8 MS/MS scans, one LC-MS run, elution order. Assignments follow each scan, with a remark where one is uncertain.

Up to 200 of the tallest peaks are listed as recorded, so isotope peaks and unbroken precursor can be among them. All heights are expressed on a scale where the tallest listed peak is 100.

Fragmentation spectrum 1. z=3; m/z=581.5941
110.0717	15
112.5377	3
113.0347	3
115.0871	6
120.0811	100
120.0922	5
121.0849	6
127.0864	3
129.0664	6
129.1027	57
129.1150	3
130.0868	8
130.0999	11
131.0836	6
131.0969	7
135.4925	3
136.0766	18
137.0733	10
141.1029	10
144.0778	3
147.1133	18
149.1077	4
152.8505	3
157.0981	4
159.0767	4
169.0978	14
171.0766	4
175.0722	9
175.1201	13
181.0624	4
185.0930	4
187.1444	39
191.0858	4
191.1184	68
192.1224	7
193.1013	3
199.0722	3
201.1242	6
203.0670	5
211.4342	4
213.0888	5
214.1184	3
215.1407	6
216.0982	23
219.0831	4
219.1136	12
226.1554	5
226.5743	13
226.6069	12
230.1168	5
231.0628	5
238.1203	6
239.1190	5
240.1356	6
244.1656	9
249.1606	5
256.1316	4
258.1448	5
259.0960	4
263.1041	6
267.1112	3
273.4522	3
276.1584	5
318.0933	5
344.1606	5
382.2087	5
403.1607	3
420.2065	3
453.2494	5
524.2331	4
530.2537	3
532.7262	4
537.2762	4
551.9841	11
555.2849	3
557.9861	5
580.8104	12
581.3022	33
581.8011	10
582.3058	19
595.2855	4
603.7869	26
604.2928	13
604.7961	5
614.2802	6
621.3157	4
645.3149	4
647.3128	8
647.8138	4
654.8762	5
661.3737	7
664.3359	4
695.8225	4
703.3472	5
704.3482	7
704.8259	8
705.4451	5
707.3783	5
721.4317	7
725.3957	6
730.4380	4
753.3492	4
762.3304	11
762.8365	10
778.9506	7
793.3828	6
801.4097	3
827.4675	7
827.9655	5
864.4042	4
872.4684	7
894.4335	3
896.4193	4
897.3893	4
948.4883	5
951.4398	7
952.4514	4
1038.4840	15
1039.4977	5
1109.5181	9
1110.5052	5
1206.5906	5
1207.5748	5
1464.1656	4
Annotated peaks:
120.08  immonium F
191.12  a2
129.10  y1-H2O
603.79  y11 2+
147.11  y1
1038.48  y9
604.29  y11 2+ isotope
219.11  b2
762.33  y14 2+
762.84  y14 2+ isotope
1109.52  y10
130.09  y1-NH3
647.31  y12 2+
704.83  y13 2+
951.44  y8
192.12  a2 isotope
238.12  int SPA-H2O
121.08  immonium F isotope
793.38  y6
276.16  y2
318.09  int DDS
1206.59  y11
258.14  y2-H2O
604.80  y11 2+ 2nd isotope
664.34  y5
952.45  y8 isotope
864.40  y7
595.29  y11-NH3 2+
647.81  y12 2+ isotope
256.13  int SPA
695.82  y13-H2O 2+
Rank 1: AFDDSPASSAEMEKEK with an M+1 precursor
Conf.: 99%
Other possibilities: nothing close
PTMs: none; Monoisotopic mass: 1740.7512 Da; Bonds covered: 12 of 15; From protein: Serine protease SPPA, chloroplastic (SPPA, Q9C9C0); Position in protein: 60-75; Protein's organism: Arabidopsis thaliana

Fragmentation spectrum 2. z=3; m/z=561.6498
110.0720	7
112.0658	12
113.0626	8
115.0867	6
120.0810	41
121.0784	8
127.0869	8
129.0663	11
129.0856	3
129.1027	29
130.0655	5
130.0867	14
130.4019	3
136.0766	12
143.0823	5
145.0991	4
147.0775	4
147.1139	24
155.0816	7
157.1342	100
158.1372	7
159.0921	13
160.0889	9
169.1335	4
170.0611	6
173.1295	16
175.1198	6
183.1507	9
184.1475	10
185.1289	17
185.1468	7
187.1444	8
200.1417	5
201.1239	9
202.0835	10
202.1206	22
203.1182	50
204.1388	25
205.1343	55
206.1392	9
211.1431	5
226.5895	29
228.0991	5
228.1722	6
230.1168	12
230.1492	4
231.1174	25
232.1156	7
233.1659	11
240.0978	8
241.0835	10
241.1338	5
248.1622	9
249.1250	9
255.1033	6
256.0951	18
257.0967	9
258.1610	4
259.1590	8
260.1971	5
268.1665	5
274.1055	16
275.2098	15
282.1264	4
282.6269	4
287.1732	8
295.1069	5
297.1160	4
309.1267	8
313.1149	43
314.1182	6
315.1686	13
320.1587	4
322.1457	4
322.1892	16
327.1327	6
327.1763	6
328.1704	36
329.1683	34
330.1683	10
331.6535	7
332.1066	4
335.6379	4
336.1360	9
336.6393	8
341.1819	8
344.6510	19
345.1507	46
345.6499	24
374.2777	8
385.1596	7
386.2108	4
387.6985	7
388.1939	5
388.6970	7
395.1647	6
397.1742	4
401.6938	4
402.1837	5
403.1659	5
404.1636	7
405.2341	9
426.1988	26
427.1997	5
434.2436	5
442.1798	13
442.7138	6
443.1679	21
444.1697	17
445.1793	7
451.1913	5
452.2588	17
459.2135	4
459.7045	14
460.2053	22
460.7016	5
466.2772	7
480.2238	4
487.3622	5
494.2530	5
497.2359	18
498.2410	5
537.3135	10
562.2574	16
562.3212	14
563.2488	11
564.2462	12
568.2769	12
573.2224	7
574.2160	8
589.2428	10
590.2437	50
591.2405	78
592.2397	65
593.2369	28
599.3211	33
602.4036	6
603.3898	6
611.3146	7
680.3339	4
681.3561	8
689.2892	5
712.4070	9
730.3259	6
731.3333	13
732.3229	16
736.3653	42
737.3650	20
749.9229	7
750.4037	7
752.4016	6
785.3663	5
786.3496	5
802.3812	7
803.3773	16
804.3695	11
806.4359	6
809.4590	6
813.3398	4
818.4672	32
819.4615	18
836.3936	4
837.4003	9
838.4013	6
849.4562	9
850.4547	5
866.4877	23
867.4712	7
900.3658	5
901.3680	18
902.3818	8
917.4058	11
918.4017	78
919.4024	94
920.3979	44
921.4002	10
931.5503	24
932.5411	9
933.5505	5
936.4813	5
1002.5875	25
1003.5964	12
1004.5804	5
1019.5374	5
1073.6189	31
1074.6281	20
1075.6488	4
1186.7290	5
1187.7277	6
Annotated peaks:
157.13  a2
818.47  y7
1073.62  y10
129.10  y1-H2O
1002.59  y9
147.11  y1
931.55  y8
1074.63  y10 isotope
497.24  b5
185.13  b2
275.21  y2
130.09  y1-NH3
1003.60  y9 isotope
537.31  y10 2+
374.28  y3
681.36  b7
158.14  a2 isotope
749.92  y14 2+
466.28  y8 2+
752.40  b8
1187.73  y11 isotope
498.24  b5 isotope
1186.73  y11
487.36  y4
Rank 1: ALD[-18.0106]SQIAALSEDIVKK
Conf.: 70%
Other possibilities: ALDS[-18.0106]QIAALSEDIVKK (15%)
The doubt is over which residue is modified.

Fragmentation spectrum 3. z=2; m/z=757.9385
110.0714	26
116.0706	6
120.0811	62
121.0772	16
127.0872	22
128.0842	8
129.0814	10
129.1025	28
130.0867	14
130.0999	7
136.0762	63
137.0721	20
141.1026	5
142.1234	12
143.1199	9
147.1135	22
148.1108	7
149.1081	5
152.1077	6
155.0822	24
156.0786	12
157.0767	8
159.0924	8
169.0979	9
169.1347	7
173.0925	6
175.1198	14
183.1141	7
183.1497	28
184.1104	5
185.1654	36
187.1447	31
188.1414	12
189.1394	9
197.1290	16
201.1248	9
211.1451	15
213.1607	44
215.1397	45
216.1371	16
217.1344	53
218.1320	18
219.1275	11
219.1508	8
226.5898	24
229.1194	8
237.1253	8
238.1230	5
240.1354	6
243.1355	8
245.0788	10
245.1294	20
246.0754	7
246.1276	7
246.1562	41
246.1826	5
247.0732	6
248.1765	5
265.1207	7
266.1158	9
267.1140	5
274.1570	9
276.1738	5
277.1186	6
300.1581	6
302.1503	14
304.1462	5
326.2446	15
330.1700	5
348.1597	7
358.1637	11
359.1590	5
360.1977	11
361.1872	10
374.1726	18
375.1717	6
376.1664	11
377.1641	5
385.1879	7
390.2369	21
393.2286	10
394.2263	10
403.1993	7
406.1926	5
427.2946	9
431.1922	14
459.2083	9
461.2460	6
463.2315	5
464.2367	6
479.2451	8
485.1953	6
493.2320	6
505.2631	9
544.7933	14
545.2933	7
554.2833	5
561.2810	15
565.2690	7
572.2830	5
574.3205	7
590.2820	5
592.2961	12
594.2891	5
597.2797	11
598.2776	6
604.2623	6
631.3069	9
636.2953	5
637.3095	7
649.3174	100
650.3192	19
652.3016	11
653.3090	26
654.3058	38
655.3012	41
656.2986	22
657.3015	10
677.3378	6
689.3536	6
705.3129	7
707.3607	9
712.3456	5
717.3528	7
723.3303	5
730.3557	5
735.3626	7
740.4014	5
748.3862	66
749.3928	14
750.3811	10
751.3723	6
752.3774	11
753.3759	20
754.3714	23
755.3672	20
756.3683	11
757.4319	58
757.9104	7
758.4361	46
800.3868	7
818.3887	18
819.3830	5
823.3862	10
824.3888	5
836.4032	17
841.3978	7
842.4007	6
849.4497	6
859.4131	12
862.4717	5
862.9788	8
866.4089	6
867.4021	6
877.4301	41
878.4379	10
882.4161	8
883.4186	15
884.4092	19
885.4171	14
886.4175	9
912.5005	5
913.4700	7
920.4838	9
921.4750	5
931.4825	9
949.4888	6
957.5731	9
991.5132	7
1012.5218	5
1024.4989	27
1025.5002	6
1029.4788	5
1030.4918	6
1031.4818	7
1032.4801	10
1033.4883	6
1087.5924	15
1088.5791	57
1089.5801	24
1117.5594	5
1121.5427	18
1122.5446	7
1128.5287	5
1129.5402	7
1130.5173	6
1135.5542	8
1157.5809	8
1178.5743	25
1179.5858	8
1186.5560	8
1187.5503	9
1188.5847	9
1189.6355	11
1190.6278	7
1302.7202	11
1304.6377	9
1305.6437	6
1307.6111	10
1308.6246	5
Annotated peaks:
120.08  immonium F
1088.58  y10
213.16  b2
246.16  y2
185.17  a2
1089.58  y10 isotope
326.24  b3
175.12  y1
544.79  y10 2+
1189.64  y11
1302.72  y12
750.38  y6
361.19  y3
920.48  y8
427.29  b4
545.29  y10 2+ isotope
991.51  y9
849.45  y7
Rank 1: LVLTPAAVEFLN[+0.9840]AR
Conf.: 98%
Other possibilities: nothing close
PTMs: deamidation on N12; Monoisotopic mass: 1513.8504 Da; Bonds covered: 10 of 13

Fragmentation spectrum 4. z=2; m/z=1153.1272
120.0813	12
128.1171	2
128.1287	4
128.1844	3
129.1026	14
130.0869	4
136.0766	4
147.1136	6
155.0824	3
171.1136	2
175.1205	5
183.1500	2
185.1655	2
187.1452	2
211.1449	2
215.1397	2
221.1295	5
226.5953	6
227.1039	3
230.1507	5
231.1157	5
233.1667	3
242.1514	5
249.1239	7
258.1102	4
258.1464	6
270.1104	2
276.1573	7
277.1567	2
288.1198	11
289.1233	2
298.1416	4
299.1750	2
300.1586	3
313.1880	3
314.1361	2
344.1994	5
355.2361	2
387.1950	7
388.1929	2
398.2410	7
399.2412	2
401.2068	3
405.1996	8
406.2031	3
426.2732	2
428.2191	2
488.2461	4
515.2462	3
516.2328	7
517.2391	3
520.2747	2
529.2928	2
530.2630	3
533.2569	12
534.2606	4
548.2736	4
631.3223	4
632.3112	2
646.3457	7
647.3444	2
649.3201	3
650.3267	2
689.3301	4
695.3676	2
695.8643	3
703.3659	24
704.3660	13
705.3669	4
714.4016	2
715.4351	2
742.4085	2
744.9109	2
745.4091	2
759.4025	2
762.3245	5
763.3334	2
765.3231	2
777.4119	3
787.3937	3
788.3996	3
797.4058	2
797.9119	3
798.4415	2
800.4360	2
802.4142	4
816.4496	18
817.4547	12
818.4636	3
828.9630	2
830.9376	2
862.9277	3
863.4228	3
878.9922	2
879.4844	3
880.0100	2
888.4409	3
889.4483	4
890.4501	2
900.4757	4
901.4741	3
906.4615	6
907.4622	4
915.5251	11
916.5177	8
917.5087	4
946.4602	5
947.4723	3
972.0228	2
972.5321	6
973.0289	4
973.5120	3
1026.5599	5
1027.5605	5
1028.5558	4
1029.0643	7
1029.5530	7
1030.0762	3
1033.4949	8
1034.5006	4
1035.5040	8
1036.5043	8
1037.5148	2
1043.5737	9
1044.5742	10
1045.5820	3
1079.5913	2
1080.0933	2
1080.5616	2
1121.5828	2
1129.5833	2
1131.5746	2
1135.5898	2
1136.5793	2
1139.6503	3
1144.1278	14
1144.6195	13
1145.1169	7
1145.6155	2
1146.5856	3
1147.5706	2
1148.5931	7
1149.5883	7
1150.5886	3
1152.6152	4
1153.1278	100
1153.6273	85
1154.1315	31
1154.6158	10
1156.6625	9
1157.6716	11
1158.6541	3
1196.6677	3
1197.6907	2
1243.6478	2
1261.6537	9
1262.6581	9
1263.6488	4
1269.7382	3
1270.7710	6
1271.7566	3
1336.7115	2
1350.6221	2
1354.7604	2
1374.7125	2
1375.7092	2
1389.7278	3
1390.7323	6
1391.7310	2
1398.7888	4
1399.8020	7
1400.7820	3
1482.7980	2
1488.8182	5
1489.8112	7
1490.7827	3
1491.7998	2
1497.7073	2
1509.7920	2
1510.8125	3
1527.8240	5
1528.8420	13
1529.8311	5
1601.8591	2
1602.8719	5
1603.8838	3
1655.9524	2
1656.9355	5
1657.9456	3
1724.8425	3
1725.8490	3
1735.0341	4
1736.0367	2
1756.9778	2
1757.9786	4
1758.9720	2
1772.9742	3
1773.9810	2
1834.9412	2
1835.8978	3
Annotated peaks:
703.37  y6
816.45  y7
1144.13  prec-NH3 2+
129.10  y1-H2O
704.37  y6 isotope
1144.62  prec-NH3 2+ isotope
120.08  immonium F
533.26  y4
817.45  y7 isotope
288.12  int GET
915.53  y8
1157.67  y10 isotope
1044.57  y9 isotope
1043.57  y9
1261.65  b11
1262.66  b11 isotope
1156.66  y10
1036.50  b9 isotope
1035.50  b9
405.20  y3
516.23  y4-NH3
276.16  y2
387.20  y3-H2O
1489.81  b13 isotope
1145.12  prec-NH3 2+ 2nd isotope
646.35  y5
249.12  b2
1399.80  y12 isotope
1148.59  b10
398.24  int QVLG
1149.59  b10 isotope
906.46  b8
147.11  y1
258.15  y2-H2O
1390.73  b12 isotope
972.53  y17 2+ isotope
1527.82  y13
242.15  int LQ
231.12  b2-H2O
1602.87  b14 isotope
1026.56  y9-NH3
221.13  a2
1027.56  y9-NH3 isotope
344.20  b3-H2O
230.15  int TK
1488.82  b13
889.45  b8-NH3
534.26  y4 isotope
1757.98  y15 isotope
1398.79  y12
907.46  b8 isotope
130.09  y1-NH3
973.03  y17 2+ 2nd isotope
258.11  int QE
705.37  y6 2nd isotope
1028.56  y9-NH3 2nd isotope
548.27  b5
631.32  b6-H2O
1389.73  b12
1269.74  y11
888.44  b8-H2O
777.41  b7
1139.65  y10-NH3
1603.88  b14 2nd isotope
649.32  b6
517.24  y4-NH3 isotope
1150.59  b10 2nd isotope
515.25  y4-H2O
300.16  int LGE
1045.58  y9 2nd isotope
406.20  y3 isotope
1510.81  y13-NH3
818.46  y7 2nd isotope
401.21  int TLGE
530.26  b5-H2O
695.86  b12 2+ isotope
299.18  int GLQ
355.24  int LLQ
399.24  int QVLG isotope
878.99  y15 2+
187.15  int TL-CO
289.12  int GET isotope
1037.51  b9 2nd isotope
171.11  int LG
647.34  y5 isotope
759.40  b7-H2O
1243.65  b11-H2O
1391.73  b12 2nd isotope
890.45  b8-NH3 isotope
1145.62  prec-NH3 2+ 3rd isotope
1758.97  y15 2nd isotope
1756.98  y15
215.14  int TL
650.33  b6 isotope
428.22  int GLQE
744.91  b13 2+
972.02  y17 2+
695.37  b12 2+
520.27  a5
1601.86  b14
270.11  int GET-H2O
1131.57  b10-NH3
745.41  b13 2+ isotope
798.44  y7-H2O
1655.95  y14
Rank 1: FTLGETKEELLQVLGLQEEK with an M+1 precursor
Conf.: 98%
Other possibilities: nothing close
PTMs: none; Monoisotopic mass: 2303.2260 Da; Bonds covered: 17 of 19

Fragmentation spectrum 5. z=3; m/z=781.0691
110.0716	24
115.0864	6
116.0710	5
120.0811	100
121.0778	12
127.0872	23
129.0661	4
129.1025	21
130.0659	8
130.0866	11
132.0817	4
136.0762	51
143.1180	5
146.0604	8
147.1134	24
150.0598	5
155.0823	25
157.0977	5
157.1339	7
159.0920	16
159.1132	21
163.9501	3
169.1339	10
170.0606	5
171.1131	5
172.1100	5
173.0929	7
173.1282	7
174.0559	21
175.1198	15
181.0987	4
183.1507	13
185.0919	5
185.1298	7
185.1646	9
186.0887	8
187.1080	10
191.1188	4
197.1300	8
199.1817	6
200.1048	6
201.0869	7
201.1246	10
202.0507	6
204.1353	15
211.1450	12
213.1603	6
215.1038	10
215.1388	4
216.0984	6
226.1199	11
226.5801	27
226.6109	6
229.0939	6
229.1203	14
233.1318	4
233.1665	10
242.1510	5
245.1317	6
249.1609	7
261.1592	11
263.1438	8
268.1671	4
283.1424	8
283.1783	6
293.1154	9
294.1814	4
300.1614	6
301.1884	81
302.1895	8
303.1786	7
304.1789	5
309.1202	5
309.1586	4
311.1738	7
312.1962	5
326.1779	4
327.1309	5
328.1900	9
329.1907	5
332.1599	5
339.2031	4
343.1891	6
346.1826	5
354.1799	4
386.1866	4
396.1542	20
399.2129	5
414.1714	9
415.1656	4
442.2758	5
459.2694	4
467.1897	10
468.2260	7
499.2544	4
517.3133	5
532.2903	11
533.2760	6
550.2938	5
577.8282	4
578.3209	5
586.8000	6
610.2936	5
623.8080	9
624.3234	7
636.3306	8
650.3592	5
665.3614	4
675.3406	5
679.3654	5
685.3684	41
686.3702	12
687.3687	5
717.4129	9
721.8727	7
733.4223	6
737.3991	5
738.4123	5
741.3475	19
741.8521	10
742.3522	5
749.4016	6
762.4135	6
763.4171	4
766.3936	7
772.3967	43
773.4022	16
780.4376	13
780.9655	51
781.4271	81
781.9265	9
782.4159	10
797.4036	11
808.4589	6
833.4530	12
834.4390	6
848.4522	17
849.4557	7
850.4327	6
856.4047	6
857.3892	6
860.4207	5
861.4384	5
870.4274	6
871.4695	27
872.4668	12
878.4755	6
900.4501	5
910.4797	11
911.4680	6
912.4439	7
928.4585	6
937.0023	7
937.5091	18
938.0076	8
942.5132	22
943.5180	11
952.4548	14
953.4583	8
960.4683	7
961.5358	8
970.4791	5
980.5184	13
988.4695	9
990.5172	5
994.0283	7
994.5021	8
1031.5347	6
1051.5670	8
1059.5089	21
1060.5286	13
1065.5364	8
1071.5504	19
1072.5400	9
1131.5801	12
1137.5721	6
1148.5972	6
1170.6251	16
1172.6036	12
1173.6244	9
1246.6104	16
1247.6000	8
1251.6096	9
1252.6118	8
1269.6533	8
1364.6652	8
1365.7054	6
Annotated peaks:
120.08  immonium F
155.08  b2
147.11  y1
127.09  a2
129.10  y1-H2O
937.51  y17 2+ isotope
952.45  y8
532.29  y4
130.09  y1-NH3
1251.61  y11
1364.67  y12
938.01  y17 2+ 2nd isotope
953.46  y8 isotope
283.14  b3
1065.54  y9
1252.61  y11 isotope
766.39  y6
937.00  y17 2+
468.23  b5
994.03  y18 2+
533.28  y9 2+
749.40  b8
679.37  y5
860.42  b9-NH3
354.18  b4
Rank 1: GPQANPLAQVLDALGESFPC[+57.0215]KK with an M+1 precursor
Conf.: 40%
Other possibilities: GPQAN[+0.9840]PLAQVLDALGESFPC[+57.0215]KK (35%); GPQANPLAQ[+0.9840]VLDALGESFPC[+57.0215]KK (15%)
The extra dalton could be deamidation or an isotope peak.

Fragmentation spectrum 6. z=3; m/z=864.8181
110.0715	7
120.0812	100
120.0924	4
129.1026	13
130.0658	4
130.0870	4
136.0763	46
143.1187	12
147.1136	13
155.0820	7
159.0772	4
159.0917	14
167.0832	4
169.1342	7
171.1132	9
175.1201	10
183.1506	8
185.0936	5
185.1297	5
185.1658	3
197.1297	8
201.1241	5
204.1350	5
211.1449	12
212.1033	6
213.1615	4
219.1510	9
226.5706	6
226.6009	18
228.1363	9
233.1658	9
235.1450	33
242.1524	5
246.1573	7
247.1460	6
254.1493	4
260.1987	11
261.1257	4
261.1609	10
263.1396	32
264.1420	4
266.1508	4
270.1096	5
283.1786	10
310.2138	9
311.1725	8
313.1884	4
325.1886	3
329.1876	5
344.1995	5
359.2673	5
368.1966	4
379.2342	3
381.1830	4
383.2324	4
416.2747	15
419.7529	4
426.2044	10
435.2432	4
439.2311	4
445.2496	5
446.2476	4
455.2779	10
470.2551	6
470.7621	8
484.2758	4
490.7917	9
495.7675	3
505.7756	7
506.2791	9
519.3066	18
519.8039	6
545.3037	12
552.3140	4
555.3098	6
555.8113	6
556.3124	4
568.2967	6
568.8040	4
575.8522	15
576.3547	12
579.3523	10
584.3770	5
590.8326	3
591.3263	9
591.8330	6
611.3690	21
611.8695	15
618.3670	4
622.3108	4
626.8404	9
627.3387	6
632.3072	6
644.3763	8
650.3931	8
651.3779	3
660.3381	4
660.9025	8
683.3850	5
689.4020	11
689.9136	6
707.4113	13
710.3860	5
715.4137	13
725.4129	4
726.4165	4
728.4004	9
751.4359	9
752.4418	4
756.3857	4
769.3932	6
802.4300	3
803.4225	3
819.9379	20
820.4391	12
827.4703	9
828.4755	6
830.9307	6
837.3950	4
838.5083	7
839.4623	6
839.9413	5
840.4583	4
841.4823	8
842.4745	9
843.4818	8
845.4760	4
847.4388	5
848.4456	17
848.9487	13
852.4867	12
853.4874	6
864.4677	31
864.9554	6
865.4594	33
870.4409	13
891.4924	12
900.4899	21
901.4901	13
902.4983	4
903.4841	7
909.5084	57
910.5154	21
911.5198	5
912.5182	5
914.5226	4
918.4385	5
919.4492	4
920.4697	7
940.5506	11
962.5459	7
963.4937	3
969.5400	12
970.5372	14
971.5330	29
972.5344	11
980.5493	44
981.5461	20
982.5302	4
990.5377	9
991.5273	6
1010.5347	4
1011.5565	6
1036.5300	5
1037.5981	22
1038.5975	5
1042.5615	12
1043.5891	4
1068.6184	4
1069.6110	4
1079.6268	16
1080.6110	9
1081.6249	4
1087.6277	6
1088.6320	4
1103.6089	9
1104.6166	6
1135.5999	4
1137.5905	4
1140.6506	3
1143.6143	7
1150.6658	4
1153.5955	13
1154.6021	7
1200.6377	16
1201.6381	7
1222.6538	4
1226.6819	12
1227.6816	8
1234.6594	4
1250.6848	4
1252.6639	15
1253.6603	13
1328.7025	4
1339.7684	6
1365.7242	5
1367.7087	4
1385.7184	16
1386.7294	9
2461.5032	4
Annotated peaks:
120.08  immonium F
909.51  y9
136.08  immonium Y
980.55  y10
235.15  a2
263.14  b2
910.52  y9 isotope
981.55  y10 isotope
1079.63  y11
1252.66  b11
870.44  b7
1153.60  b10
147.11  y1
129.10  y1-H2O
1253.66  b11 isotope
852.49  y8
891.49  y9-H2O
1226.68  y12
260.20  y2
579.35  y5
426.20  b3
228.14  int VAG
751.44  y7
1227.68  y12 isotope
650.39  y6
962.55  y10-H2O
1154.60  b10 isotope
853.49  y8 isotope
1339.77  y13
769.39  b6
445.25  int PVFT
1036.53  b9-H2O
359.27  y3
344.20  int PVF
912.52  y9 3rd isotope
911.52  y9 2nd isotope
264.14  b2 isotope
752.44  y7 isotope
1234.66  b11-H2O
1135.60  b10-H2O
130.09  y1-NH3
383.23  int PSVV
Rank 1: YVYPVFTPSVVLFVAGTTAYGVLK with an M+1 precursor
Conf.: 99%
Other possibilities: nothing close
PTMs: none; Monoisotopic mass: 2590.4087 Da; Bonds covered: 17 of 23

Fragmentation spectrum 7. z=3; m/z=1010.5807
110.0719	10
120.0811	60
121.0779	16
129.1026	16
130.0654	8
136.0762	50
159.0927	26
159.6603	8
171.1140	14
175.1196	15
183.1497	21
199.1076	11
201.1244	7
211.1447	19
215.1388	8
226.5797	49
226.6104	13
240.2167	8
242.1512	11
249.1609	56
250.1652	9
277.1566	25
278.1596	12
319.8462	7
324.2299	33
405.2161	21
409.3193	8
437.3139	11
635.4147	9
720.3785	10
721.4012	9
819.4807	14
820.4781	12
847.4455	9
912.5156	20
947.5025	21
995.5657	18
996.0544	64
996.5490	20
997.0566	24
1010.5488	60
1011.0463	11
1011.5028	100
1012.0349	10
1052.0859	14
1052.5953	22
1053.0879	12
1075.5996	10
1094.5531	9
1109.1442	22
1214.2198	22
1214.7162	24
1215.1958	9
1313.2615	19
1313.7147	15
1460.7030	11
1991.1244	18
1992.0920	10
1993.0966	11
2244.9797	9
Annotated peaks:
996.05  y17 2+
120.08  immonium F
249.16  a2
136.08  immonium Y
324.23  int PIL
277.16  b2
1214.72  y21 2+ isotope
997.06  y17 2+ 2nd isotope
1109.14  y19 2+
1052.60  y18 2+
1214.22  y21 2+
405.22  b3
183.15  int PI-CO
996.55  y17 2+ isotope
211.14  int PI
1313.26  y23 2+
1991.12  y17
175.12  y1
819.48  y7
171.11  int PT-CO
820.48  y7 isotope
1053.09  y18 2+ isotope
242.15  int IQ
199.11  int PT
437.31  int PILL
720.38  y12 2+
250.17  a2 isotope
635.41  int PTPILL
201.12  int LS
Rank 1: YIQPTPILLPIN[+0.9840]ILEDFTKPLSLSFR
Conf.: 80%
Other possibilities: nothing close

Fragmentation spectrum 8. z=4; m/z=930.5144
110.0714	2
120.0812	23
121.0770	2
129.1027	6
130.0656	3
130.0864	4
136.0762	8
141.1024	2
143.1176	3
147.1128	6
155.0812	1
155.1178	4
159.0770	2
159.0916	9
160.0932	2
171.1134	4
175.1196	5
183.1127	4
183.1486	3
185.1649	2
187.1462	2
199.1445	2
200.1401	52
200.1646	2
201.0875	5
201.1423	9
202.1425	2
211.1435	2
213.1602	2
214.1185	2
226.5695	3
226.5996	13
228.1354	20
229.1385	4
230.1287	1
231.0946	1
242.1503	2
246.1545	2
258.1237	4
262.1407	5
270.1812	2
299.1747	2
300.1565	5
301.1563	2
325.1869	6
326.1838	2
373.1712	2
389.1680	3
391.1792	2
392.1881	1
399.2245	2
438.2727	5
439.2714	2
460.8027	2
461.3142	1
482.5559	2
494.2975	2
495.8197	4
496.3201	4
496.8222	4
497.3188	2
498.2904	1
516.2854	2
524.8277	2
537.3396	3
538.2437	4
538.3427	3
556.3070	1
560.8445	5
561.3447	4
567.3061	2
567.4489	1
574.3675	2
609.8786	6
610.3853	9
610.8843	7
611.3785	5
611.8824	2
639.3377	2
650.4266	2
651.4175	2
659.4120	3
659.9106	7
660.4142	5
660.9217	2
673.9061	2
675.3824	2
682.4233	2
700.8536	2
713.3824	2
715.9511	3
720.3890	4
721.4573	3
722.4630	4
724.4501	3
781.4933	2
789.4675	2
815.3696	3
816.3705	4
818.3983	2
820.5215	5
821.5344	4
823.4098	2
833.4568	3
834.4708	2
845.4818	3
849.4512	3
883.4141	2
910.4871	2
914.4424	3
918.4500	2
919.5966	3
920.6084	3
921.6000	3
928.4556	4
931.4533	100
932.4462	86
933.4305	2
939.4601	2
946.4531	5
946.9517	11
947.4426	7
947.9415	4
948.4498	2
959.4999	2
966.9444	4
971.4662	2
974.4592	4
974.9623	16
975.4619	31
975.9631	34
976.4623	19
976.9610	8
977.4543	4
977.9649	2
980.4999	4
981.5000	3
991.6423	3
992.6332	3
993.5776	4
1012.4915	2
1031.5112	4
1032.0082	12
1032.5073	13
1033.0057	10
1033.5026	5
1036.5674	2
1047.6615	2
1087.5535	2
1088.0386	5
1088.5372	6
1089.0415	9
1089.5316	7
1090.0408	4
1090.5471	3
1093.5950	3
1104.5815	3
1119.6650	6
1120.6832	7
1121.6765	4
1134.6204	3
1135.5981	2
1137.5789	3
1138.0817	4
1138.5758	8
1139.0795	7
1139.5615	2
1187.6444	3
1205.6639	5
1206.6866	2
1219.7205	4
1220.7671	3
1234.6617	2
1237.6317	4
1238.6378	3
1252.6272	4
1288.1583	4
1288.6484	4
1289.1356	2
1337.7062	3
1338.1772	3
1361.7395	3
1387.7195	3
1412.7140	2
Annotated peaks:
200.14  a2
975.96  y17 2+ 2nd isotope
975.46  y17 2+ isotope
120.08  immonium F
228.14  b2
976.46  y17 2+ 3rd isotope
974.96  y17 2+
946.95  y16 2+ isotope
1089.04  y19 2+ 2nd isotope
201.14  a2 isotope
1138.58  y20 2+ 2nd isotope
136.08  immonium Y
1139.08  y20 2+ 3rd isotope
129.10  y1-H2O
147.11  y1
1088.54  y19 2+ isotope
325.19  b3
946.45  y16 2+
300.16  int VAE
1088.04  y19 2+
262.14  y2
438.27  b4
1031.51  y18 2+
130.09  y1-NH3
1138.08  y20 2+ isotope
229.14  b2 isotope
538.24  y4
1137.58  y20 2+
537.34  int PINLV
1412.71  y26-H2O 2+
1047.66  b10
399.22  int VVAE
373.17  y3-H2O
270.18  int AVV
299.17  int LGGA
391.18  y3
650.43  int PINLVL
Rank 1: NIPINLVLAVVAEVVLLGGAEYYRITN[+0.9840]GLDFEDK
Conf.: 75%
Other possibilities: nothing close

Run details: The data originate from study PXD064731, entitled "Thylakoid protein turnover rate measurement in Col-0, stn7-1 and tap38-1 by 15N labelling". This sample is of Arabidopsis thaliana origin. Cleaved with trypsin. Tandem mass spectra were obtained on Orbitrap Exploris 240 by means of HCD fragmentation.